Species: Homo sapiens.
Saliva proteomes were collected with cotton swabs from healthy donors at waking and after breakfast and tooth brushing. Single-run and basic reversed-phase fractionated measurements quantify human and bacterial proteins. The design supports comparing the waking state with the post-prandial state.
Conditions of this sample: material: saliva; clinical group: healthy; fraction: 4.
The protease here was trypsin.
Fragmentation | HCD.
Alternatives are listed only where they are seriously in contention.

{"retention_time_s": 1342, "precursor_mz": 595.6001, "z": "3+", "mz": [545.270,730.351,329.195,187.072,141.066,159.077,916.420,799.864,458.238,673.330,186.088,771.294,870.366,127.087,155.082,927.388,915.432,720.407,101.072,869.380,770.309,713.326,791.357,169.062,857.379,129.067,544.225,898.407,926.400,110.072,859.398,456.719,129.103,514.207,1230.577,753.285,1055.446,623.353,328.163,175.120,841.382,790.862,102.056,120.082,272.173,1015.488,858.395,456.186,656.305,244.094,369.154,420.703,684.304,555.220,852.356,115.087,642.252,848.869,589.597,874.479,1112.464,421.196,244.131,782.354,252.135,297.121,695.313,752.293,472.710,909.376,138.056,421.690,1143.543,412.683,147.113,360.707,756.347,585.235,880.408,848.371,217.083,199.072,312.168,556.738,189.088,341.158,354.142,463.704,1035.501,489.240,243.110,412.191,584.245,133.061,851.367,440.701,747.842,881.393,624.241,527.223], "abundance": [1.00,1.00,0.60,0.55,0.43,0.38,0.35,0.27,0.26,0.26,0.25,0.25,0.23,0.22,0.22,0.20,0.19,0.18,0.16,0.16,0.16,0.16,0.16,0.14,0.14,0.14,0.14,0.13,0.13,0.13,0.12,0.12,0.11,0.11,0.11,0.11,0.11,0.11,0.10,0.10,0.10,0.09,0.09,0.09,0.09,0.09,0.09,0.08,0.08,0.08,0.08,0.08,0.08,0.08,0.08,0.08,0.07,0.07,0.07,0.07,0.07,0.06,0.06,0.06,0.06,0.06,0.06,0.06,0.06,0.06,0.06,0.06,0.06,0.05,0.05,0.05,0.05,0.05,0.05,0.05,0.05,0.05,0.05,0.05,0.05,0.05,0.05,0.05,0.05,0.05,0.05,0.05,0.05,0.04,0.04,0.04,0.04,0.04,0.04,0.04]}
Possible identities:
#1 ADSSGHSQVGQ[+0.9840]GQSEGPR: 99%
Cleavages seen: 15 of 17
Organism: Homo sapiens
Precursor neutral mass: 1783.778 Da
Peak labels: 175.120 (y1), 272.173 (y2), 329.195 (y3), 458.238 (y4), 545.270 (y5), 673.330 (y6), 730.351 (y7), 859.398 (y8), 916.420 (y9), 1015.488 (y10), 1143.543 (y11), 1230.577 (y12), 756.347 (y15²⁺), 799.864 (y16²⁺), 857.379 (y17²⁺), 187.072 (b2), 555.220 (b6), 642.252 (b7), 770.309 (b8), 869.380 (b9), 926.400 (b10), 463.704 (b10²⁺), 1055.446 (b11), 1112.464 (b12), 556.738 (b12²⁺), 312.168 (y3-NH3), 656.305 (y6-NH3), 328.163 (y6-H2O²⁺), 713.326 (y7-NH3), 841.382 (y8-H2O), 421.196 (y8-H2O²⁺), 421.690 (y8-NH3²⁺), 898.407 (y9-H2O), 747.842 (y15-NH3²⁺), 790.862 (y16-H2O²⁺), 791.357 (y16-NH3²⁺), 848.371 (y17-H2O²⁺), 848.869 (y17-NH3²⁺), 169.062 (b2-H2O), 624.241 (b7-H2O), 752.293 (b8-H2O), 753.285 (b8-NH3), 851.367 (b9-H2O), 852.356 (b9-NH3), 909.376 (b10-NH3), 159.077 (a2), 527.223 (a6), 589.597 (precursor-H2O³⁺), 127.087 (int. GP-CO), 155.082 (int. GP), 186.088 (int. GQ), 189.088 (int. SE-CO), 199.072 (int. SE-H2O), 217.083 (int. SE), 244.094 (int. GQ[+0.9840]G), 369.154 (int. SSGH), 101.072 (imm Q), 102.056 (imm E), 110.072 (imm H)